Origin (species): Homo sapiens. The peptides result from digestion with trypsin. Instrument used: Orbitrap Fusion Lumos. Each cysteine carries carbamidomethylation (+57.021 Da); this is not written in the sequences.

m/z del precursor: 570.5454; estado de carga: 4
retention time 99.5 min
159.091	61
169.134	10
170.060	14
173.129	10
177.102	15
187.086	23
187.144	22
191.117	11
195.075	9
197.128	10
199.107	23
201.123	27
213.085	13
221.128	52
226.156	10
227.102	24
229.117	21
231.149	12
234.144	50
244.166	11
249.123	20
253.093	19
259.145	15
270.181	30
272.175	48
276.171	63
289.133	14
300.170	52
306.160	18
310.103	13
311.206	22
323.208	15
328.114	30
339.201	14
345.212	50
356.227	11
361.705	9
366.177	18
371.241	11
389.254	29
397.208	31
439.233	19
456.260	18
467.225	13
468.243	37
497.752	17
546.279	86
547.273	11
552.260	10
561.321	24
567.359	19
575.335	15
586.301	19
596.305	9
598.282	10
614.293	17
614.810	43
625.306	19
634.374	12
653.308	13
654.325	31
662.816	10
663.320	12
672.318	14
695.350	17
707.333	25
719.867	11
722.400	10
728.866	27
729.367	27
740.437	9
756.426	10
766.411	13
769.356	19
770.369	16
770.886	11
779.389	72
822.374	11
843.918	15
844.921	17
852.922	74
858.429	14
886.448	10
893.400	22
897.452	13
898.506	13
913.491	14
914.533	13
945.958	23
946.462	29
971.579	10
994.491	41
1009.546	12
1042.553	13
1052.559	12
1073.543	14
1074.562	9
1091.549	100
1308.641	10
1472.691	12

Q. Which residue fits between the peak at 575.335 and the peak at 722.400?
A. The residue mass of phenylalanine (F) is 147.068, which matches the gap of 147.065.

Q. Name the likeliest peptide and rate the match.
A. FKLWFTLDHPPKDWAYSK
Assignment confidence: 0.99

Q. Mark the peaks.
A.
234.144 y2 +SK
397.208 y3 +Y
199.107 y3^2
468.243 y4 +A
654.325 y5 +W
769.356 y6 +D
897.452 y7 +K
994.491 y8 +P
497.752 y8^2
1091.549 y9 +P
546.279 y9^2
614.810 y10^2 +H
672.318 y11^2 +D
728.866 y12^2 +L
779.389 y13^2 +T
852.922 y14^2 +F
945.958 y15^2 +W
276.171 b2 +FK
389.254 b3 +L
575.335 b4 +W
722.400 b5 +F
361.705 b5^2
1073.543 y9-H2O
663.320 y11-H2O^2
719.867 y12-H2O^2
770.369 y13-H2O^2
770.886 y13-NH3^2
843.918 y14-H2O^2
259.145 b2-NH3
371.241 b3-H2O
586.301 b9-NH3^2
201.123 LD-CO internal
221.128 FT-CO internal
226.156 PK internal
229.117 LD internal
249.123 FT internal
253.093 DH internal
272.175 LW-CO internal
300.170 LW internal
323.208 PPK internal
366.177 LDH internal
467.225 TLDH internal
695.350 PPKDWA internal
159.091 imm(W)
729.367 y12^2 iso1
946.462 y15^2 iso1

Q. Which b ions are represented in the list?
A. b2, b3, b4 and b5.

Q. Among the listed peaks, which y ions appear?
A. y2, y3, y4, y5, y6, y7, y8, y9, y10, y11, y12, y13, y14 and y15.